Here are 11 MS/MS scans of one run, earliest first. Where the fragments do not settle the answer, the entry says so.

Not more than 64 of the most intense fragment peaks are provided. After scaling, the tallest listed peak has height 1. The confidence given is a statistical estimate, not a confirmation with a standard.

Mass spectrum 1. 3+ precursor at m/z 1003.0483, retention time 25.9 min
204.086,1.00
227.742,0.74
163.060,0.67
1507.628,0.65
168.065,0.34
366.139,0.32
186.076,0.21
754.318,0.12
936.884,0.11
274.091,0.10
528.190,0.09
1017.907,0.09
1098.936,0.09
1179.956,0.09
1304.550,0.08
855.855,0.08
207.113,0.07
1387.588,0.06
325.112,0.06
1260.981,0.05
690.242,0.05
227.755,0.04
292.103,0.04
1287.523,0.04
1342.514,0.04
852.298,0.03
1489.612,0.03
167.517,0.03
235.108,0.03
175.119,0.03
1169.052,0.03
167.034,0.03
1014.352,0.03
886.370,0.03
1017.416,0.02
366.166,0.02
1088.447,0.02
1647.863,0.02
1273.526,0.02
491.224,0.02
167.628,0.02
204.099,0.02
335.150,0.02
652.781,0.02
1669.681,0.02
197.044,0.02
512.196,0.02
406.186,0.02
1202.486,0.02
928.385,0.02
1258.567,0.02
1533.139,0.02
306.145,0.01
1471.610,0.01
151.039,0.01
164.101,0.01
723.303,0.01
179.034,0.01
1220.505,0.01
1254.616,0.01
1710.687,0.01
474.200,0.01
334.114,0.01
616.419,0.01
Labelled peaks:
175.119  y1
335.150  y2
406.186  y3
235.108  b2
306.145  b3
491.224  b5
474.200  b5-NH3
207.113  a2
168.065  HexNAc-2H2O
186.076  HexNAc-H2O
204.086  HexNAc
366.139  HexHexNAc
512.196  HexHexNAcFuc
528.190  Hex2HexNAc
936.884  Y2+Fuc²⁺
1669.681  Y1+Fuc
Best match: SFANAM(+15.99)YNAC(+57.02)R, glycosylated (about 1687 Da of glycan, composition uncertain)
Est. probability: 90%
Not ruled out: nothing close

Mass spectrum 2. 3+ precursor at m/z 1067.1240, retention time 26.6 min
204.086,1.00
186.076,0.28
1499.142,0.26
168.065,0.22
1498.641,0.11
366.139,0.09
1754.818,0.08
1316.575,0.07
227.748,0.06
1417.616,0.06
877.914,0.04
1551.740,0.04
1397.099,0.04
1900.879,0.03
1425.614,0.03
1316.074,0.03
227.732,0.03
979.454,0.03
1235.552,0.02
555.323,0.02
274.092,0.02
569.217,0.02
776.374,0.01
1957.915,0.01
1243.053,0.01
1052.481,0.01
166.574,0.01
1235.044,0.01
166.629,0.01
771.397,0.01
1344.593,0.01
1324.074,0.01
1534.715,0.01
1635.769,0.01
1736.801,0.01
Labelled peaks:
555.323  y5
771.397  y7
1235.552  b10
168.065  HexNAc-2H2O
186.076  HexNAc-H2O
204.086  HexNAc
366.139  HexHexNAc
776.374  Y0²⁺
877.914  Y1²⁺
979.454  Y2²⁺
1052.481  Y2+Fuc²⁺
1551.740  Y0
1754.818  Y1
1900.879  Y1+Fuc
1957.915  Y2
Best match: IQDFN(+1647.61)YTDHTLGK
Est. probability: 90%
Not ruled out: nothing close
Elemental formula: C133H207N23O67
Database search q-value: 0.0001
Order not fixed by the main ion series: I1-Y6, T7-D8, H9-T10, L11-K13

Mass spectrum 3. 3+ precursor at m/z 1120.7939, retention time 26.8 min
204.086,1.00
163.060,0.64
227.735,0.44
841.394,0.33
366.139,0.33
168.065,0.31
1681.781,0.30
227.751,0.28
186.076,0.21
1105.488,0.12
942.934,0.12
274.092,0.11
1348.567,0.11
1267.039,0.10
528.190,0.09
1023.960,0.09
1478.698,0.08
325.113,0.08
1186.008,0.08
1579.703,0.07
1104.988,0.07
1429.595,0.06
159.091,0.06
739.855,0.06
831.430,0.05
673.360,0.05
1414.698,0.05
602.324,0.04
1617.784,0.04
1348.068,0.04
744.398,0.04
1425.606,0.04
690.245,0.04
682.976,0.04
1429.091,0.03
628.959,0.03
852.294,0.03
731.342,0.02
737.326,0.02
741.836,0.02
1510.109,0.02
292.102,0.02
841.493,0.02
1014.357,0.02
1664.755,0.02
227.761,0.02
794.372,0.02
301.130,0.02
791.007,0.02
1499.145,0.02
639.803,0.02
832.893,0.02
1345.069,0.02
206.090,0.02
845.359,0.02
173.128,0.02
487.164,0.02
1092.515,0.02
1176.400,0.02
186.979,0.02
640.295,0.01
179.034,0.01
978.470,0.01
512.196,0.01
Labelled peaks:
602.324  y5
673.360  y6
744.398  y7
831.430  y8
978.470  y9
1092.515  y10
639.803  y11²⁺
1105.488  b10
173.128  a2
168.065  HexNAc-2H2O
186.076  HexNAc-H2O
204.086  HexNAc
274.092  NeuAc-H2O
292.102  NeuAc
366.139  HexHexNAc
512.196  HexHexNAcFuc
528.190  Hex2HexNAc
628.959  Y2³⁺
682.976  Y3³⁺
739.855  Y0²⁺
791.007  Y5³⁺
841.394  Y1²⁺
942.934  Y2²⁺
1023.960  Y3²⁺
1104.988  Y4²⁺
1186.008  Y5²⁺
1478.698  Y0
1681.781  Y1
301.130  internal WN
159.091  immonium W
Best match: SLWNM(+15.99)SAANNNIK carrying about 1882 Da of N-glycan of unsettled composition
Est. probability: 90%
Not ruled out: nothing close

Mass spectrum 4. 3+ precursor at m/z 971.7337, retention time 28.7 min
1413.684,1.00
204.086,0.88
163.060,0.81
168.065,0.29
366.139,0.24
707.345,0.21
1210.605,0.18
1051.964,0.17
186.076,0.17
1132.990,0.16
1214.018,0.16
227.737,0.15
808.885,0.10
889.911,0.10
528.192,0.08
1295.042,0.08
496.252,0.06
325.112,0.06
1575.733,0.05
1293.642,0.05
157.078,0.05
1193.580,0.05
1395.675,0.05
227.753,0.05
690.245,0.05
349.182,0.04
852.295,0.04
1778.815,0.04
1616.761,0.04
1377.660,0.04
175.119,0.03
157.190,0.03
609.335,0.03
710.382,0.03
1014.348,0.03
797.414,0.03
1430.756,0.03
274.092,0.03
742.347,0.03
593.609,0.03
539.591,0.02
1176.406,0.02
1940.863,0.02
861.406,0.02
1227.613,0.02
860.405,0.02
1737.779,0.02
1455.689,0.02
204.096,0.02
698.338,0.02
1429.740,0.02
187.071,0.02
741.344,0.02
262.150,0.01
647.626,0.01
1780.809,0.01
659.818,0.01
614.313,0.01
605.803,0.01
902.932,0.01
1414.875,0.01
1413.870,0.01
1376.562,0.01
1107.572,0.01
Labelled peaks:
175.119  y1
262.150  y2
349.182  y3
496.252  y4
609.335  y5
710.382  y6
797.414  y7
187.071  b2
698.338  b7-NH3
168.065  HexNAc-2H2O
186.076  HexNAc-H2O
204.086  HexNAc
366.139  HexHexNAc
528.192  Hex2HexNAc
539.591  Y2³⁺
593.609  Y3³⁺
605.803  Y0²⁺
647.626  Y4³⁺
707.345  Y1²⁺
808.885  Y2²⁺
889.911  Y3²⁺
1051.964  Y5²⁺
1210.605  Y0
1413.684  Y1
1616.761  Y2
1778.815  Y3
1940.863  Y4
Best match: GELN(+1702.58)STLFSSR
Est. probability: 90%
Not ruled out: nothing close
Elemental formula: C115H189N17O69
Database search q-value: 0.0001
Order not fixed by the main ion series: G1-E2, L3-N4

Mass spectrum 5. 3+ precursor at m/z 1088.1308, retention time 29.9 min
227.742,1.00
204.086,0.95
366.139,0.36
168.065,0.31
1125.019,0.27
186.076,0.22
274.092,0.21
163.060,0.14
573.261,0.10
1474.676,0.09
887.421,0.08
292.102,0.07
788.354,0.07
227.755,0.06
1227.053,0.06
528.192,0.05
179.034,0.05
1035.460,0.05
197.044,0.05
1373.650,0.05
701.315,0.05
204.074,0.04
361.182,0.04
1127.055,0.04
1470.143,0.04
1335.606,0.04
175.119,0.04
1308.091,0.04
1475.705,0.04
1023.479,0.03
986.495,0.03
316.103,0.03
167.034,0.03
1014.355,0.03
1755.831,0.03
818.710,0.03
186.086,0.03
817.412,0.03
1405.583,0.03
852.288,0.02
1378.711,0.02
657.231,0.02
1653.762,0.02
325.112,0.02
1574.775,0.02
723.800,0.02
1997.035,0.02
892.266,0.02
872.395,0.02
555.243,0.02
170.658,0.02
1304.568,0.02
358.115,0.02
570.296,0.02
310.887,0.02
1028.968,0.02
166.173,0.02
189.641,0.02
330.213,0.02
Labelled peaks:
175.119  y1
361.182  y3
573.261  y5
701.315  y6
788.354  y7
887.421  y8
986.495  y9
1373.650  y13
555.243  b6-NH3
168.065  HexNAc-2H2O
186.076  HexNAc-H2O
204.086  HexNAc
366.139  HexHexNAc
528.192  Hex2HexNAc
1023.479  Y0²⁺
1125.019  Y1²⁺
Best match: SDGVNVTGGC(+57.02)LVVSQPDADR carrying about 1216 Da of N-glycan of unsettled composition
Est. probability: 90%
Not ruled out: nothing close

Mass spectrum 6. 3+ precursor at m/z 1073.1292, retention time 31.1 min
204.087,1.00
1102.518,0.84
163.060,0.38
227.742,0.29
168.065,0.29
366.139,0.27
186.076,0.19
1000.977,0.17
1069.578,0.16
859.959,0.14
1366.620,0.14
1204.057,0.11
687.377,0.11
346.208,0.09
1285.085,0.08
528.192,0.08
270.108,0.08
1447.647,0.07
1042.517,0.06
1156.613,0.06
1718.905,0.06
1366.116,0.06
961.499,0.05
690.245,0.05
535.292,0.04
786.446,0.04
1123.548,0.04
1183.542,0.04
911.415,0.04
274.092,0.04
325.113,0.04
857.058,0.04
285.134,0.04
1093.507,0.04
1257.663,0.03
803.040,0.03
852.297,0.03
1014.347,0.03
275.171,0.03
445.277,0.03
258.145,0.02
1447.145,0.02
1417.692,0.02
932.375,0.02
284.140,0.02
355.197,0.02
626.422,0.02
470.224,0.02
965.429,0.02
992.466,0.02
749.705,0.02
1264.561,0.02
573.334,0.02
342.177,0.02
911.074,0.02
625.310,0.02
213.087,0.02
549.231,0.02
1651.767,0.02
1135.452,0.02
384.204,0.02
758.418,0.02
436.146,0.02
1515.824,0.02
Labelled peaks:
275.171  y2
346.208  y3
445.277  y4
573.334  y5
687.377  y6
786.446  y7
1069.578  y9
535.292  y9²⁺
1156.613  y10
1257.663  y11
1417.692  y12
270.108  b3
470.224  b5
932.375  b9
258.145  y2-NH3
168.065  HexNAc-2H2O
186.076  HexNAc-H2O
204.087  HexNAc
366.139  HexHexNAc
528.192  Hex2HexNAc
803.040  Y2³⁺
857.058  Y3³⁺
911.074  Y4³⁺
1000.977  Y0²⁺
1102.518  Y1²⁺
1204.057  Y2²⁺
1285.085  Y3²⁺
1366.116  Y4²⁺
1447.145  Y5²⁺
213.087  internal PD
284.140  internal PW
342.177  internal VNQ
625.310  internal PWVNQ
911.415  Y4³⁺+i
1366.620  Y4²⁺+i
1447.647  Y5²⁺+i
Best match: GPDLSNC(+57.02)TSPWVNQVAQK plus an N-glycan near 1216 Da; its composition is open
Est. probability: 90%
Not ruled out: nothing close

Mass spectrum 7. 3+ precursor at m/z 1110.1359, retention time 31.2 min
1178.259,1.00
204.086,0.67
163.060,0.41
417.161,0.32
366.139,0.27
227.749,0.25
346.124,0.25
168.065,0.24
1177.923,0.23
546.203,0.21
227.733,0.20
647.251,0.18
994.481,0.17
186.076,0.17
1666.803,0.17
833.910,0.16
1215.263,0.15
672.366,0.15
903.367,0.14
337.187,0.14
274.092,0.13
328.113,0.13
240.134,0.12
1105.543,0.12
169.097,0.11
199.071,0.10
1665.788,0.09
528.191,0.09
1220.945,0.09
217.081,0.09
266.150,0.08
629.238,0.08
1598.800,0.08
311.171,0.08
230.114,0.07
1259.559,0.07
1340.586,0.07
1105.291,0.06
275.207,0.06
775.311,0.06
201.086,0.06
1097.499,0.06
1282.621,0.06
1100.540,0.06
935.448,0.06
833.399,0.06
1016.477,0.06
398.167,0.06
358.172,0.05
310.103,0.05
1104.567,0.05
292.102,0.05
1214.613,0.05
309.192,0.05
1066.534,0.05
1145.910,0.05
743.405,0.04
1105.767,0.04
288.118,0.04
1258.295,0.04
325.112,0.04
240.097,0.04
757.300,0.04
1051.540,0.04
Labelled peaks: nothing assigned
Best match: none found

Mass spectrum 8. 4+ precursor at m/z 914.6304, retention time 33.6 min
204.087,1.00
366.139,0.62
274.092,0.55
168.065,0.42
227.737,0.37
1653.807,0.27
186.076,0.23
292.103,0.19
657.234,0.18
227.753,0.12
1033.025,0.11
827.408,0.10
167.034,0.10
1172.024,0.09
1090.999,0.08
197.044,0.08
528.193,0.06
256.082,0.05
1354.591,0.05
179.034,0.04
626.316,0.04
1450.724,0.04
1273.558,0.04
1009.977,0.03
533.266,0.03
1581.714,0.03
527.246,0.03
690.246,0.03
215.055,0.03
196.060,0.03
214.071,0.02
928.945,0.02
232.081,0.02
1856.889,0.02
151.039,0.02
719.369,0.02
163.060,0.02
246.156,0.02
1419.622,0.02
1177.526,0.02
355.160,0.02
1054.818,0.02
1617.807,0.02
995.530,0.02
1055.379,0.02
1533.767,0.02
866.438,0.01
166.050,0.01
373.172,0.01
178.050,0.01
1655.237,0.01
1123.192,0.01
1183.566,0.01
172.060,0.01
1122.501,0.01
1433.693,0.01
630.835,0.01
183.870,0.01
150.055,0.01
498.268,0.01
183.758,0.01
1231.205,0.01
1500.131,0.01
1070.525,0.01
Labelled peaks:
246.156  y2
533.266  y5
719.369  y7
866.438  y8
355.160  b4-NH3
168.065  HexNAc-2H2O
186.076  HexNAc-H2O
204.087  HexNAc
274.092  NeuAc-H2O
292.103  NeuAc
366.139  HexHexNAc
528.193  Hex2HexNAc
657.234  HexHexNAcNeuAc
827.408  Y1²⁺
928.945  Y2²⁺
1009.977  Y3²⁺
1090.999  Y4²⁺
1172.024  Y5²⁺
1450.724  Y0
1653.807  Y1
1856.889  Y2
Best match: SLGNVN(+2204.77)FSVSAEAR
Est. probability: 90%
Not ruled out: nothing close
Elemental formula: C145H235N25O83
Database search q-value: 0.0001
Order not fixed by the main ion series: S1-N6, S8-V9, S10-E12, A13-R14

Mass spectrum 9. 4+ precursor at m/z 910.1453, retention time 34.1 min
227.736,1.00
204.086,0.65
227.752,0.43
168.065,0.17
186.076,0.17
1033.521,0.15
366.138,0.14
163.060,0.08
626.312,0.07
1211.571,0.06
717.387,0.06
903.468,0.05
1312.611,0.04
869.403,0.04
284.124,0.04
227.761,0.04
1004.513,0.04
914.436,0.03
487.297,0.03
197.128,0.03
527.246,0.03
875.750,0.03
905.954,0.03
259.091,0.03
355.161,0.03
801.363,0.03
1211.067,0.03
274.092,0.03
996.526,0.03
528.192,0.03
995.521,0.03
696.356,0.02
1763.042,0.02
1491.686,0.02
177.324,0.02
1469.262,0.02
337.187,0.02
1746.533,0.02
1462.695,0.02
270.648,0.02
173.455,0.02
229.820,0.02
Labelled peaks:
487.297  y4
717.387  y6
903.468  y7
1004.513  y8
801.363  b7
914.436  b8
168.065  HexNAc-2H2O
186.076  HexNAc-H2O
204.086  HexNAc
366.138  HexHexNAc
528.192  Hex2HexNAc
1211.067  Y0²⁺
1312.611  Y1²⁺
1211.571  Y0²⁺+i
Best match: QLEEATEITC(+57.02)N(+1216.42)QTWTELQAR
Est. probability: 90%
Not ruled out: nothing close
Elemental formula: C147H237N31O73S
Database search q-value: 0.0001
Order not fixed by the main ion series: Q1-E7, T9-Q12, T15-E16, L17-R20

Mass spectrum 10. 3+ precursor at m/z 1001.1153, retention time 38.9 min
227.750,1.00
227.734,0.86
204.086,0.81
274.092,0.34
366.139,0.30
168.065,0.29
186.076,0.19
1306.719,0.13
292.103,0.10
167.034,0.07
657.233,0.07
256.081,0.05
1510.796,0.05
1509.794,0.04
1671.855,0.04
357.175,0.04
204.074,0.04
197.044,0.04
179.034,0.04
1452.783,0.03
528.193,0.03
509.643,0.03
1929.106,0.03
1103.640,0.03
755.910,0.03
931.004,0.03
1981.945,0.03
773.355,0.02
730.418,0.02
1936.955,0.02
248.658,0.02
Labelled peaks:
357.175  b3
730.418  b6
168.065  HexNAc-2H2O
186.076  HexNAc-H2O
204.086  HexNAc
274.092  NeuAc-H2O
292.103  NeuAc
366.139  HexHexNAc
528.193  Hex2HexNAc
657.233  HexHexNAcNeuAc
1103.640  Y0
1306.719  Y1
1452.783  Y1+Fuc
1509.794  Y2
1671.855  Y3
1510.796  Y2+i
Best match: ELNILFLN(+1897.68)K
Est. probability: 90%
Not ruled out: nothing close
Elemental formula: C125H205N17O66
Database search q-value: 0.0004
Order not fixed by the main ion series: E1-N3, I4-F6, L7-K9

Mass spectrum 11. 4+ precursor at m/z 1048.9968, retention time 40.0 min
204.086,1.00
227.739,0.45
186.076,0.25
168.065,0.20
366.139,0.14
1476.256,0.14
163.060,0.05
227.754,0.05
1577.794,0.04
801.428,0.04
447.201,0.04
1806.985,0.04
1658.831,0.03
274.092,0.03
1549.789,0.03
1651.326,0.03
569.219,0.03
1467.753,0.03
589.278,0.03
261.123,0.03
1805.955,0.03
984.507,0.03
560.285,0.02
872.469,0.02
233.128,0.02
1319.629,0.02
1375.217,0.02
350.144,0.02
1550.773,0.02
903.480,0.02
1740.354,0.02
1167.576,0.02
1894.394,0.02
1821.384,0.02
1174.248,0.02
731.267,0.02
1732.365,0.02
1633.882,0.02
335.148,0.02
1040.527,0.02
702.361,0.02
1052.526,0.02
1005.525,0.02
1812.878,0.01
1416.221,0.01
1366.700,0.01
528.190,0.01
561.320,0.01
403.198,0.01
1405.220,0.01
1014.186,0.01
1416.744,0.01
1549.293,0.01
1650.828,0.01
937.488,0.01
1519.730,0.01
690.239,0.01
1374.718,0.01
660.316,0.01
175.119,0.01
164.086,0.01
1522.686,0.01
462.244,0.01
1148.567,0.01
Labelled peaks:
175.119  y1
335.148  y2
561.320  y4
403.198  b4
589.278  b5
702.361  b6
801.428  b7
872.469  b8
168.065  HexNAc-2H2O
186.076  HexNAc-H2O
204.086  HexNAc
366.139  HexHexNAc
528.190  Hex2HexNAc
984.507  Y1³⁺
1374.718  Y0²⁺
1476.256  Y1²⁺
1549.293  Y1+Fuc²⁺
1577.794  Y2²⁺
1650.828  Y2+Fuc²⁺
1658.831  Y3²⁺
233.128  internal PY-CO
261.123  internal PY
447.201  internal PYW
462.244  internal PHNL
560.285  internal PYWI
1375.217  Y0²⁺+i
1549.789  Y1+Fuc²⁺+i
1651.326  Y2+Fuc²⁺+i
Best match: AAPYWIVAPHNLVLSPGEN(+1444.53)GTLIC(+57.02)R
Est. probability: 90%
Not ruled out: nothing close
Elemental formula: C181H286N38O73S
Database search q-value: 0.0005
Order not fixed by the main ion series: A1-Y4, P9-T21

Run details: The digesting enzyme was trypsin. Fragmentation type: HCD.